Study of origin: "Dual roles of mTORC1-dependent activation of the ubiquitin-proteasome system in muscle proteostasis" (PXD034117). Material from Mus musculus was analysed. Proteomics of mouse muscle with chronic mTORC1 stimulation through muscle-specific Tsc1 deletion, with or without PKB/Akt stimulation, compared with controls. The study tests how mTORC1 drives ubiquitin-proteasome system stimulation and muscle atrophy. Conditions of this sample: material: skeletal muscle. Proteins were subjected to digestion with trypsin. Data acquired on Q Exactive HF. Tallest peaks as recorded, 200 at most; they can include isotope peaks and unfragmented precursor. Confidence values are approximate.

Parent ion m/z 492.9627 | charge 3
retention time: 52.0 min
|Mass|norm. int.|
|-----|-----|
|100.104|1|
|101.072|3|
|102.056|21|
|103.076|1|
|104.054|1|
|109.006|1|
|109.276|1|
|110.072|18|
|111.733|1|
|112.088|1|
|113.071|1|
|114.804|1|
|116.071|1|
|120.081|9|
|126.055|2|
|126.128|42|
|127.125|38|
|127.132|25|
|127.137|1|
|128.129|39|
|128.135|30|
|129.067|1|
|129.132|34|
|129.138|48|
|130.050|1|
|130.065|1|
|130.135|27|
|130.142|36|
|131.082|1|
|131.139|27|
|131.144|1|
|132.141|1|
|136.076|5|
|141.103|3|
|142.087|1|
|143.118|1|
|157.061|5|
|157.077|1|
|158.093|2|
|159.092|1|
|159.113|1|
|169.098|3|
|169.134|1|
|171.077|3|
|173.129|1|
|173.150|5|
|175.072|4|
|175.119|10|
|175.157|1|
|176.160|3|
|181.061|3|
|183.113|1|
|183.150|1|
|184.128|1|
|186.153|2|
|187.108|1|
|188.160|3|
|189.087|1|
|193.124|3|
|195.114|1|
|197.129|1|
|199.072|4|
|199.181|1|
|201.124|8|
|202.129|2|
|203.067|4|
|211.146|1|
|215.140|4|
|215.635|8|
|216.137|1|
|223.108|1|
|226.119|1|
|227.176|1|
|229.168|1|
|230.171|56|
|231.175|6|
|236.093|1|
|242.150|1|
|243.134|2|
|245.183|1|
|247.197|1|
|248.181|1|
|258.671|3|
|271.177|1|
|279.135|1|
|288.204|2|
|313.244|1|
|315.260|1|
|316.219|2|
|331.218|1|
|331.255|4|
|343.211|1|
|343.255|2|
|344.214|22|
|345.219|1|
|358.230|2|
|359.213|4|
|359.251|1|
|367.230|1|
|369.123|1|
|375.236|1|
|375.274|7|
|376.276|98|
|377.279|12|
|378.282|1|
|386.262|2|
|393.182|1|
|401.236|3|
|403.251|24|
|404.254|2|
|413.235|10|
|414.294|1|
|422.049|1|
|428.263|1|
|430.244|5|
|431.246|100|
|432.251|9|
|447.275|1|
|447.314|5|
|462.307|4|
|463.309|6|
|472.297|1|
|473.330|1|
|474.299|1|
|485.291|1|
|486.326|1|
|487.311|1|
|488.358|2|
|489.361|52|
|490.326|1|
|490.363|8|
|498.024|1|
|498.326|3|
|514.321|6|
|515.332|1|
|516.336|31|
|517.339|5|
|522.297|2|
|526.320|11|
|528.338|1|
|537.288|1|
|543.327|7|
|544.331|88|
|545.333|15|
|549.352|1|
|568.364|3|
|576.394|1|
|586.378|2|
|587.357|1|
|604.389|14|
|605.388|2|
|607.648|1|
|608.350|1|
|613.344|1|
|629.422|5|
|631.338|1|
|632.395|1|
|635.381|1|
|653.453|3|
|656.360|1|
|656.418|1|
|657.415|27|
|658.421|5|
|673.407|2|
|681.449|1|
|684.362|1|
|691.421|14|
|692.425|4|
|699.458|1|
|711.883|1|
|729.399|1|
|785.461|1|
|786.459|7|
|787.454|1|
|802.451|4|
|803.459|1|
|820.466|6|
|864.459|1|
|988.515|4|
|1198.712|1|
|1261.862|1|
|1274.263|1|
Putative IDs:
* [TMT6plex]-NSLIESDLK[TMT6plex] (very high, 99%)
Monoisotopic mass: 1475.8601 Da; Error: +4.2 ppm; Bond coverage: 8 of 8; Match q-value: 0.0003; Protein: Nebulin (Neb, A0A571BF58); Observed mass: 1475.866 Da; Order taken from the database: none
Labelled peaks:
ion	m/z
b(2)	431.246
y(1)	376.276
b(3)	544.331
intact tag	230.171
y(2)	489.361
reporter ion	129.138
reporter ion	126.128
reporter ion	128.129
reporter ion	127.125
reporter ion	130.142
reporter ion	129.132
a(3)	516.336
reporter ion	128.135
reporter ion	130.135
reporter ion	131.139
b(4)	657.415
reporter ion	127.132
a(2)	403.251
b(1)	344.214
E immonium	102.056
b(3) isotope	545.333
y(4)	691.421
y(3)	604.389
y(1) isotope	377.279
b(3)-H2O	526.320
b(2)-H2O	413.235
b(2) isotope	432.251
y(2) isotope	490.363
internal SL	201.124
b(5)	786.459
intact tag isotope	231.175
y(5)	820.466
b(4) isotope	658.421
a(4)	629.422
a(3) isotope	517.339
b(7)	988.515
internal IE-CO	215.140
internal SD-CO	175.072
y(5)-H2O	802.451
y(4) isotope	692.425
internal SD	203.067
y(3) isotope	605.388
a(1)	316.219
a(2) isotope	404.254
internal SL isotope	202.129
y(3)-H2O	586.378
internal IE	243.134
y(4)-H2O	673.407
b(1) isotope	345.219
y(1)-NH3	359.251
internal SL-CO	173.129
y(1) 2nd isotope	378.282
y(2)++	245.183
reporter ion	127.137
internal SL-H2O	183.113
reporter ion	131.144
y(3)-NH3	587.357
internal LI	227.176
internal LI-CO	199.181
y(5)-H2O isotope	803.459
reporter ion isotope	132.141